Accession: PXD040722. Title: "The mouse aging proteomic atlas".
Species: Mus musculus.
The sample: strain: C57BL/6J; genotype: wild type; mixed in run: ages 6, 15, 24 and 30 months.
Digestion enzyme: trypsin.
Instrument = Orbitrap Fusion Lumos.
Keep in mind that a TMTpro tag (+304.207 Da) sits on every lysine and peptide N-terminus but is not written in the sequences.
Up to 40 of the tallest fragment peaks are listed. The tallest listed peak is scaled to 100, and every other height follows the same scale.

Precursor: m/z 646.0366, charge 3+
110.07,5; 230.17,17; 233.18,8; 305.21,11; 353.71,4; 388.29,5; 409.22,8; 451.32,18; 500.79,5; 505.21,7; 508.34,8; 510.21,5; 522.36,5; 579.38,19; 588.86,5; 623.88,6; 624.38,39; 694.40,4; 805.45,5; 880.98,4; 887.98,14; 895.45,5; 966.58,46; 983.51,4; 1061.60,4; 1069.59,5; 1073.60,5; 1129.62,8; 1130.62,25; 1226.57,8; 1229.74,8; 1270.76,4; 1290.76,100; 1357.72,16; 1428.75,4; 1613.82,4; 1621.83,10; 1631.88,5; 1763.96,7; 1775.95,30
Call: SKEAW(+31.99)DAGK
Chance of being right: 0.85
Modifications: dioxidation on W5
Formula: C67[13C]21H141N15[15N]6O26
Monoisotopic mass: 1935.0883 Da
Share of listed intensity explained: 18%
Backbone bonds with an ion: 5 of 8
From protein: Acetyl-CoA acetyltransferase, mitochondrial (Acat1, Q8QZT1)
Organism: Mus musculus
Precursor neutral mass: 1935.088 Da
Stretches of unproven order: S1-E3, A4-W5
Fragment annotation: 305.21 intact tag, 451.32 y1, 508.34 y2, 579.38 y3, 694.40 y4, 895.45 y5-17, 983.51 y6, 1357.72 b6, 1428.75 b7